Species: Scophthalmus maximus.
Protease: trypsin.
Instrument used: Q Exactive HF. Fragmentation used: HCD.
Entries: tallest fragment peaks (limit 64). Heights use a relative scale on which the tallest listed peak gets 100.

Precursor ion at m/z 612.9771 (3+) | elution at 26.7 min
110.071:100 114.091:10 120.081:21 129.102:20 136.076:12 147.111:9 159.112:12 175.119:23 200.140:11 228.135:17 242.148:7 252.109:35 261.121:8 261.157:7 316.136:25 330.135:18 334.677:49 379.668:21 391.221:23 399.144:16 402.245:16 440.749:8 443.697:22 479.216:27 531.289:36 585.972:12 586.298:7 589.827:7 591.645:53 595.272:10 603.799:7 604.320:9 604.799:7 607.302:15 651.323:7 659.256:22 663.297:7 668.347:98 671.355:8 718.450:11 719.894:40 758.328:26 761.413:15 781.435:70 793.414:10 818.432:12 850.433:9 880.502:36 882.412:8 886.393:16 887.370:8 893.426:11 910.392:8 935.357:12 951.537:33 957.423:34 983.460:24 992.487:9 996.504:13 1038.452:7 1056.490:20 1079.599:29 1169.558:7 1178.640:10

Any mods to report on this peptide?
Yes, oxidation on M3.

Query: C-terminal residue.
It is arginine (R).

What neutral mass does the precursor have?
From (m/z − 1.00728) × 3 we get 1835.909 Da.

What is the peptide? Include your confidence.
HNM(+15.99)PYVQAVIHEVQR
ID confidence: 0.99

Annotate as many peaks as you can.
* 110.07 = immonium H
* 668.35 = y5
* 781.44 = y6
* 591.65 = parent-64^3
* 334.68 = y5^2
* 719.89 = y12^2
* 531.29 = y4
* 880.50 = y7
* 252.11 = b2
* 957.42 = b8
* 951.54 = y8
* 1079.60 = y9
* 479.22 = b8^2
* 758.33 = b6
* 175.12 = y1
* 391.22 = y6^2
* 443.70 = b7^2
* 659.26 = b5
* 379.67 = b6^2
* 1056.49 = b9
* 330.14 = b5^2
* 228.14 = int VQ
* 402.25 = y3
* 399.14 = b3
* 886.39 = b7
* 607.30 = parent-17^3
* 761.41 = y13-64^2
* 818.43 = y14-64^2
* 136.08 = immonium Y
* 893.43 = b8-64
* 200.14 = int VQ-28
* 793.41 = y13^2
* 850.43 = y14^2
* 440.75 = y7^2
* 261.12 = int PY
* 651.32 = y5-17

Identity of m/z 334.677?
Ion y5^2 is the peak at m/z 334.677: the last 5 residues (HEVQR), charge 2+.

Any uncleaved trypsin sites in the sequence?
Zero.

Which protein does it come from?
Cytochrome P450 2F2-like (LOC118315599, A0A8D3CZF8), residues 393 to 407 (shared; other genes: 2).

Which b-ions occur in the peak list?
b2, b3, b5, b6, b7, b8 and b9.